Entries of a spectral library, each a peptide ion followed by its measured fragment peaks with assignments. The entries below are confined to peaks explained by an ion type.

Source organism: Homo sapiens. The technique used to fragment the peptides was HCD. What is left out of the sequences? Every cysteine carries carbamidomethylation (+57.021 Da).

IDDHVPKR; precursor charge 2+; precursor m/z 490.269
(400.265, 100) y3;(433.725, 38) y7²⁺;(318.700, 38) y5²⁺;(499.335, 31) y4;(175.118, 30) y1;(376.213, 28) y6²⁺;(580.270, 21) b5;(481.202, 20) b4;(453.207, 16) a4;(866.447, 16) y7
(481.265, 15) precursor-H2O²⁺;(751.417, 14) y6;(552.275, 14) a5;(636.393, 13) y5;(367.210, 11) y6-H2O²⁺;(110.071, 11) imm(H);(253.092, 10) internal DH;(424.719, 9) y7-H2O²⁺;(368.121, 9) internal DDH;(352.161, 5) internal DHV
(201.123, 5) a2;(229.118, 4) b2;(463.191, 3) b4-H2O;(237.132, 3) internal HV;(209.140, 3) internal HV-CO;(225.096, 2) internal DH-CO
Conf.: confident, 99%

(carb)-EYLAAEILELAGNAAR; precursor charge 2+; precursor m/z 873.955
(336.117, 100) b2;(449.200, 63) b3;(520.238, 62) b4;(914.500, 52) y9;(488.254, 39) y5;(591.274, 38) b5;(1298.665, 36) b12-H2O;(801.417, 34) y8;(136.075, 31) imm(Y);(173.055, 30) b1
(672.375, 30) y7;(559.292, 30) y6;(720.316, 21) b6;(175.118, 19) y1;(833.400, 11) b7;(385.206, 9) internal LAAE;(348.190, 8) internal YLA;(277.154, 7) internal YL;(421.205, 7) a3;(145.060, 7) a1
(502.222, 6) b4-H2O;(356.192, 5) internal LAGN;(249.159, 5) internal YL-CO;(431.190, 5) b3-H2O;(158.092, 5) y1-NH3;(431.232, 5) y4;(414.208, 5) y4-NH3;(246.156, 5) y2;(243.108, 4) internal AGN
Conf.: confident, 99%